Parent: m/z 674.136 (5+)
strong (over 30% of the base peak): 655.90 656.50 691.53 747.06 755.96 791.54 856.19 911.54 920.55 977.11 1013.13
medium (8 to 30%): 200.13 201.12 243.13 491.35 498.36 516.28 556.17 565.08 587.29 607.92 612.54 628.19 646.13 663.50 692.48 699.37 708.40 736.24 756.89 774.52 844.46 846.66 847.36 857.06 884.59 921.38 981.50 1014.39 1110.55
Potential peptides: {"QVEQEKC[Carbamidomethyl]ELQAALEEAEASLEHEEGKILR": "50%", "QVEQEKC[Carbamidomethyl]EIQAALEEAEASLEHEEGKILR": "50%"}
I/L variants: identical fragment masses.
Precursor neutral mass: 3365.644 Da
Peak assignments (top candidate):
ion	m/z
a(2)	200.13
y(8)++	491.35
b(8)++	516.28
y(10)++	612.54
y(11)++	655.90
y(12)++	691.53
y(13)++	755.96
y(14)++	791.54
y(7)	844.46
y(15)++	856.19
b(15)-H2O++ or b(7)-H2O	884.59
y(16)++	920.55
y(17)++	977.11
y(8)	981.50
b(8)-NH3	1014.39
y(9)	1110.55

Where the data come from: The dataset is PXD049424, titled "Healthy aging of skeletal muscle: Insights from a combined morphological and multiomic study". Material from Homo sapiens was analysed. Experimental condition: material: skeletal muscle biopsy; clinical group: healthy (no neuromuscular disorder); extract: whole tissue protein lysate, tryptic digest. Protease used: trypsin. Fragmentation was carried out by HCD, with Orbitrap Fusion Lumos as the instrument. Low-resolution MS/MS; allow 0.5 m/z on fragment masses.